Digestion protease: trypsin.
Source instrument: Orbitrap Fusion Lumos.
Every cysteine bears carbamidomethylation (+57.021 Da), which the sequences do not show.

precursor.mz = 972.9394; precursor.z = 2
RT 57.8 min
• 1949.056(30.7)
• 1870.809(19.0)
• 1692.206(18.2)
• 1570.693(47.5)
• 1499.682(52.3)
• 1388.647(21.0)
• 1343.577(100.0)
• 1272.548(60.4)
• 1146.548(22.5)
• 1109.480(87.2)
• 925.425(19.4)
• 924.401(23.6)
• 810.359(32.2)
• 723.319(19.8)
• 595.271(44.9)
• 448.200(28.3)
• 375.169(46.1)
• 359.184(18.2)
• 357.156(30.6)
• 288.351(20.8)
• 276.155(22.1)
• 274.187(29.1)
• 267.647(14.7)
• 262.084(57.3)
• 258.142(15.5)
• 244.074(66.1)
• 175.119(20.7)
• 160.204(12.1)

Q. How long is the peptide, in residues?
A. 18 residues in total.

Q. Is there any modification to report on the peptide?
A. None.

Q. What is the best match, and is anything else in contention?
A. CTIAGVAYGQNSQFGDEK
Estimated probability: 0.99

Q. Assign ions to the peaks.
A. 244.074 = b2-H2O, 258.142 = y2-H2O, 262.084 = b2, 276.155 = y2, 357.156 = b3-H2O, 375.169 = b3, 448.200 = y4, 595.271 = y5, 723.319 = y6, 810.359 = y7, 924.401 = y8, 1109.480 = y10, 1272.548 = y11, 1343.577 = y12, 1499.682 = y14, 1570.693 = y15

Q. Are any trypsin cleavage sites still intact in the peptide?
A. Missed cleavages: none.

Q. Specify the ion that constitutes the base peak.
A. At m/z 1343.577 the ion is y12, which denotes the last 12 residues (AYGQNSQFGDEK), charge 1+.

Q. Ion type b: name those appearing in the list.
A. b2 and b3.

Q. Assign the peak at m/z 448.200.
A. The signal at m/z 448.200 is annotated y4: the last 4 residues (GDEK), charge 1+.